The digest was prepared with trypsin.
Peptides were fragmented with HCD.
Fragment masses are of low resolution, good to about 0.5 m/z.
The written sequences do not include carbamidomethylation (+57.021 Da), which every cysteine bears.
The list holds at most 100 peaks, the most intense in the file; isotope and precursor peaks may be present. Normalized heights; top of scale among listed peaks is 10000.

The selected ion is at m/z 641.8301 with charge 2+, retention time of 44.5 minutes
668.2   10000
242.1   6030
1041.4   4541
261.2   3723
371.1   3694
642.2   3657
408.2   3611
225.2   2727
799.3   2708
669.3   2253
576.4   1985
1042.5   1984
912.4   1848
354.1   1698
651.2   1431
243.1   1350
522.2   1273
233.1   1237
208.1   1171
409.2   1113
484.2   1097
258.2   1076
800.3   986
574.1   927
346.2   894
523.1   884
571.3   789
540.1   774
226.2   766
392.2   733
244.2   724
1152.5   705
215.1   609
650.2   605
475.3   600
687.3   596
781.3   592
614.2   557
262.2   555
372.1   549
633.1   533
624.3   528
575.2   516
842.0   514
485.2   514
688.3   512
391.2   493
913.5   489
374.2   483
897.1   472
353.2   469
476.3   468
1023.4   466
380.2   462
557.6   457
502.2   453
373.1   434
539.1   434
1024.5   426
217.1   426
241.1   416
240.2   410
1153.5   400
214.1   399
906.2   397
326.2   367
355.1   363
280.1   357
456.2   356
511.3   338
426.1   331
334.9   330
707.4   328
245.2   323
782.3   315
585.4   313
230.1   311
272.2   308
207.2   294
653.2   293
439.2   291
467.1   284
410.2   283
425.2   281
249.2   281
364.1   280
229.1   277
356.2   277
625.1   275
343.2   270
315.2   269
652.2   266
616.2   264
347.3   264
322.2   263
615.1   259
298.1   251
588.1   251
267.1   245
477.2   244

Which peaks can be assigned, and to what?
y2: 261.2
y3: 408.2
y4: 571.3
y5: 668.2
y6: 799.3
y7: 912.4
y8: 1041.4
b2: 242.1
b3: 371.1
b4: 484.2
y5-NH3: 651.2
y9-NH3: 1152.5
y9-H2O²⁺: 576.4
b2-NH3: 225.2
b3-H2O: 353.2
b3-NH3: 354.1
b4-NH3: 467.1
a2: 214.1
a3: 343.2
b3-NH3+i: 355.1
b3+i: 372.1
y3+i: 409.2
y5-NH3+i: 652.2
y5+i: 669.3
y6+i: 800.3
y7+i: 913.5
y8+i: 1042.5
y9-NH3+i: 1153.5

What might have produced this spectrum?
LQELMPYFNK
Conf.: high, 99%

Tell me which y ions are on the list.
y2, y3, y4, y5, y6, y7 and y8.

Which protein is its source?
Uncharacterized ABC transporter extracellular-binding protein YurO (yurO, O32156), residues 238 to 247.

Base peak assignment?
What appears at m/z 668.2 is y5, namely the last 5 residues (PYFNK), charge 1+.

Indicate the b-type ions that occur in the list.
b2, b3 and b4.